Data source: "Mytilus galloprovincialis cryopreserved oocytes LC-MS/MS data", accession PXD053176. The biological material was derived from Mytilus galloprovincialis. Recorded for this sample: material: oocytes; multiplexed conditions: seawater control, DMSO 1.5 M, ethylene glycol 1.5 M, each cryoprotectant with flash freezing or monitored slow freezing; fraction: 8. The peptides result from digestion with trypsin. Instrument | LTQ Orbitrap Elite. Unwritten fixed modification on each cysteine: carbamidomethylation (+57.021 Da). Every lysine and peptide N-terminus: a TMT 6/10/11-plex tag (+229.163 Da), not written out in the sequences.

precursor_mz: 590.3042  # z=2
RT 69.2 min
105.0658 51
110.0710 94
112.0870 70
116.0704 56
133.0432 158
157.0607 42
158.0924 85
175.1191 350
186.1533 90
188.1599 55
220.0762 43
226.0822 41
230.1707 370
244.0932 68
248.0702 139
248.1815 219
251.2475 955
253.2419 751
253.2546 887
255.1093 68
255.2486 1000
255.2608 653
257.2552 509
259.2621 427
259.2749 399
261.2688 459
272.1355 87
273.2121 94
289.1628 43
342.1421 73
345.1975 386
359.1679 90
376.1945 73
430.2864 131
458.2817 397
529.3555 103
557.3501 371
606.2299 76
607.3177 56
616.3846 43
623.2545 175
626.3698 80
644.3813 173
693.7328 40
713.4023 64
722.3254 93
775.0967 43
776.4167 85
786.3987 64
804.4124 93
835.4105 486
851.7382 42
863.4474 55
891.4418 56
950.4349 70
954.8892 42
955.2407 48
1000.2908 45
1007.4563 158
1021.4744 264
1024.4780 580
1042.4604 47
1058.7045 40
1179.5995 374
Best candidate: DLVSCSNR
Estimated confidence: 99%
PTMs: only the fixed ones; Elemental formula: C44[13C]4H83N14[15N]O17S; Calculated monoisotopic mass: 1178.5917 Da; Share of listed intensity explained: 34%; Backbone bonds with an ion: 7 of 7; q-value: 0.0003; Protein match: Vitellogenin domain-containing protein (MGAL_10B068583, A0A8B6DJL7); Protein positions: 71-78; Species: Mytilus galloprovincialis
Explained peaks: imm R-NH3 112.0870, imm C(cam) 133.0432, y1-NH3 158.0924, y1 175.1191, whole tag 230.1707, y2-NH3 272.1355, y2 289.1628, b1 345.1975, y3-NH3 359.1679, y3 376.1945, a2 430.2864, b2 458.2817, a3 529.3555, b3 557.3501, y5-NH3 606.2299, a4 616.3846, y5 623.2545, b4-H2O 626.3698, b4 644.3813, y6 722.3254, a5 776.4167, b5-H2O 786.3987, b5 804.4124, y7 835.4105, a6 863.4474, b6 891.4418, precursor 1179.5995